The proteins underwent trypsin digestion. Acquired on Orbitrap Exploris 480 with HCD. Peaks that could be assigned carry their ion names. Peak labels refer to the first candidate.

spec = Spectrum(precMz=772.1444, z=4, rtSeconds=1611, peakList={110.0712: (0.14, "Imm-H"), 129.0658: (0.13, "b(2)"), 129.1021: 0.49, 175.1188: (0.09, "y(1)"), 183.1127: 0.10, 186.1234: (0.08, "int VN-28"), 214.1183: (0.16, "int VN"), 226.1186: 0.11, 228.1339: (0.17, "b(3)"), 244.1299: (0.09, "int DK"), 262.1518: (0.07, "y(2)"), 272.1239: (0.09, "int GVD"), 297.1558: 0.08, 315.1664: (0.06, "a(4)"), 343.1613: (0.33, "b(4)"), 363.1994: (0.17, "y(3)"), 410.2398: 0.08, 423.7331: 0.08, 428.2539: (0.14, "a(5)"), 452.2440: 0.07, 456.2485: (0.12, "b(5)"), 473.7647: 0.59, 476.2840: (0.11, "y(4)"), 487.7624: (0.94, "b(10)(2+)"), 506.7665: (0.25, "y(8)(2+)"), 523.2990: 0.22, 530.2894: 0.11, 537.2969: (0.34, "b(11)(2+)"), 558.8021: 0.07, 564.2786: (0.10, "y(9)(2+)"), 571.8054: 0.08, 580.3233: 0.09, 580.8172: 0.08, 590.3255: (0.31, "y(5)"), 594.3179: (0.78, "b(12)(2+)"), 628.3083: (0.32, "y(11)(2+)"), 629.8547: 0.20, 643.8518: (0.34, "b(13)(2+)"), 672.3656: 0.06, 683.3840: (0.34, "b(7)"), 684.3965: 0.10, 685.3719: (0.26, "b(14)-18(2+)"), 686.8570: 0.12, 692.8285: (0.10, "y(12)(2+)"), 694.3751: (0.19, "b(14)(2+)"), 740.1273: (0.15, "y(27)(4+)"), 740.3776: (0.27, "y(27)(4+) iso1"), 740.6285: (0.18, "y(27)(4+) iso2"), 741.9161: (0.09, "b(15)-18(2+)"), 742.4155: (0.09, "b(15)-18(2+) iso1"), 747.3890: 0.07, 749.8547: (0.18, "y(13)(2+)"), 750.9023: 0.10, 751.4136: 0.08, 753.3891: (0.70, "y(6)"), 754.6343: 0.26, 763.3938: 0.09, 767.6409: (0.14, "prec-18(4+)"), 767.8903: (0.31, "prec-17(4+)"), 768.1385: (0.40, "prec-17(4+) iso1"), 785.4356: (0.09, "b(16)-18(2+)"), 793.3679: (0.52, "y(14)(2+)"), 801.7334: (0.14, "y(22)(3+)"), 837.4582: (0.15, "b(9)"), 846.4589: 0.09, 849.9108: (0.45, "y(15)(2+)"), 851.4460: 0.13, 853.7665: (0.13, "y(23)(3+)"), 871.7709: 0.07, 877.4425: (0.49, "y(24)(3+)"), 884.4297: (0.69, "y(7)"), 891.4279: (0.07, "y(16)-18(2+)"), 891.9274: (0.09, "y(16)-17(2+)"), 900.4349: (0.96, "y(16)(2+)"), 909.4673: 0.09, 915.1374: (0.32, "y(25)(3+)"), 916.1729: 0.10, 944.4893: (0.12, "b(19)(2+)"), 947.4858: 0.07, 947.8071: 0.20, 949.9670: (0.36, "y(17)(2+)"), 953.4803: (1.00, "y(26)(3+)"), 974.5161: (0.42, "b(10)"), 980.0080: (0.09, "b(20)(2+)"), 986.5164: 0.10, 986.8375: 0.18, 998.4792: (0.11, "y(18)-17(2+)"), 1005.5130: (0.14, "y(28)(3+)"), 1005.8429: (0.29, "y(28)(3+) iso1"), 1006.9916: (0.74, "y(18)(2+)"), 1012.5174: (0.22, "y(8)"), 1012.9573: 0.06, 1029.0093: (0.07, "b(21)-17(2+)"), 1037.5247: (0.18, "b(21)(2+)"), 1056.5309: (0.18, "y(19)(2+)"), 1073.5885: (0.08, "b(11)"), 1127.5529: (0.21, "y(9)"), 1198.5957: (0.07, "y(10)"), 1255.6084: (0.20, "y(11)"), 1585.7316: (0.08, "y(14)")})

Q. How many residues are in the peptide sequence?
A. It contains 29 residues.

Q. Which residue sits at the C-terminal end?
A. Arginine (R)

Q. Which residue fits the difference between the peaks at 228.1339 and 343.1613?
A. The difference is 115.0274, which corresponds to aspartate (D), residue mass 115.0269.

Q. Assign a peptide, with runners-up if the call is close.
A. AGVDLARPGHVNVTLSNEGADKMYNLTSR
How sure: firm, 99%